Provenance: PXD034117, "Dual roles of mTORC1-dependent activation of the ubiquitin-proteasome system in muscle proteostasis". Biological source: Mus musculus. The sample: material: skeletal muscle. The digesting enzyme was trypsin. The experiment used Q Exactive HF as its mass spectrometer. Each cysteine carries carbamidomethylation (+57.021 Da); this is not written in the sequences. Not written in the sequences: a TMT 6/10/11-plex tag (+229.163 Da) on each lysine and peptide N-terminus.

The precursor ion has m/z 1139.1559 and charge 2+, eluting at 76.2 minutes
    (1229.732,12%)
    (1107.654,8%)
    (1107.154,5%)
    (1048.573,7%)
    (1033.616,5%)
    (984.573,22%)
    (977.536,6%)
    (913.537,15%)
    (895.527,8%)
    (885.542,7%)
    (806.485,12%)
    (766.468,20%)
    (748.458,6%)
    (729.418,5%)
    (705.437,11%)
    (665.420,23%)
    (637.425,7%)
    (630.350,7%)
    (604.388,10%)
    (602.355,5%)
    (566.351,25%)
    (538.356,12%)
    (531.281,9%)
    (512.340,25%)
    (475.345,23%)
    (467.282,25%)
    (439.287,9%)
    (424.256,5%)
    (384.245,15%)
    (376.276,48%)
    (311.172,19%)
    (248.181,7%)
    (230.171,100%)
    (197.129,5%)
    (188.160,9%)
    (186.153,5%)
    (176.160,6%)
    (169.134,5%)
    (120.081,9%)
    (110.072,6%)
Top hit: PGM(ox)VVTFAPVNITTEVK [75%]; or P(ox)GMVVTFAPVNITTEVK [25%]
Taxon: Mus musculus; Observed mass: 2276.297 Da
Labelled peaks, assuming the first:
| m/z | ion |
|---|---|
| 376.276 | y1+ |
| 475.345 | y2+ |
| 604.388 | y3+ |
| 705.437 | y4+ |
| 806.485 | y5+ |
| 1033.616 | y7+ |
| 1229.732 | y9+ |
| 384.245 | b2+ |
| 531.281 | b3+ |
| 630.350 | b4+ |
| 729.418 | b5+ |
| 977.536 | b7+ |
| 1048.573 | b8+ |
| 467.282 | b3-CH4SO+ |
| 566.351 | b4-CH4SO+ |
| 665.420 | b5-CH4SO+ |
| 766.468 | b6-CH4SO+ |
| 913.537 | b7-CH4SO+ |
| 984.573 | b8-CH4SO+ |
| 602.355 | a4+ |
| 1107.154 | precursor-CH4SO++ |
| 311.172 | PVN internal |
| 424.256 | PVNI internal |
| 120.081 | imm F |
| 230.171 | whole tag |
| 1107.654 | precursor-CH4SO++ iso1 |